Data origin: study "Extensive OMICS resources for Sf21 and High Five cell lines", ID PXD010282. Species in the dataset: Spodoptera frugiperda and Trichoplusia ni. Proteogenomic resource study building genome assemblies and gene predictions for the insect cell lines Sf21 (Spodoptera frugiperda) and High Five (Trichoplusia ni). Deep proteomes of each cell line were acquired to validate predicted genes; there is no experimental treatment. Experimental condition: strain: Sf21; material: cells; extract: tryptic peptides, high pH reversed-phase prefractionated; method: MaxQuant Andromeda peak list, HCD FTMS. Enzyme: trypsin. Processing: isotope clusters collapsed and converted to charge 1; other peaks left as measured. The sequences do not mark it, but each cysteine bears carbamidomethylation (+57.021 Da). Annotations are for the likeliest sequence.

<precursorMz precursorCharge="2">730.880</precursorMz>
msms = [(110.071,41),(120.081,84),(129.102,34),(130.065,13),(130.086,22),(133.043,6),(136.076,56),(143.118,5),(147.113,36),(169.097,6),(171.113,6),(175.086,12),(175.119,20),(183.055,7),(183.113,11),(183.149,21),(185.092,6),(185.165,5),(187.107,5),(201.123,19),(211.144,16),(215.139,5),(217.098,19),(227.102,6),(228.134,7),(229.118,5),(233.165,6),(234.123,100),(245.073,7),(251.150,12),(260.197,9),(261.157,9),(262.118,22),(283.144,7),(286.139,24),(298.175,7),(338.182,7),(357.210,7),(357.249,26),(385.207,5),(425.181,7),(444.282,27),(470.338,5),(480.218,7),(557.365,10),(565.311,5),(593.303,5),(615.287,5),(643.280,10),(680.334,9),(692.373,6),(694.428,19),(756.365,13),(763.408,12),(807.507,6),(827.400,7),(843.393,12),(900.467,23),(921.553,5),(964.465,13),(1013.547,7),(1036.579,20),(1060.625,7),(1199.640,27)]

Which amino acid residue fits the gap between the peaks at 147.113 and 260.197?
Subtraction gives 113.084, which matches the residue mass of leucine or isoleucine (L/I) (113.084).

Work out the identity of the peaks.
imm. H 110.071, imm. F 120.081, y1-H2O 129.102, y1-NH3 130.086, imm. Y 136.076, y1 147.113, int(LS-H2O) 183.113, int(PL-CO) 183.149, int(SP) 185.092, int(LS) 201.123, int(PL) 211.144, int(NL) 228.134, a2 234.123, int(LH) 251.150, y2 260.197, b2 262.118, int(LSP) 298.175, int(HLS) 338.182, y3 357.249, b3 425.181, y4 444.282, int(DNLH) 480.218, y5 557.365, y6 694.428, y7 807.507, y8 921.553, y9 1036.579, y10 1199.640

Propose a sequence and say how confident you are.
  NFYDNLHLSPLK (confidence 0.99)

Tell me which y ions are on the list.
y1, y2, y3, y4, y5, y6, y7, y8, y9 and y10.

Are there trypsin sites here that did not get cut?
No.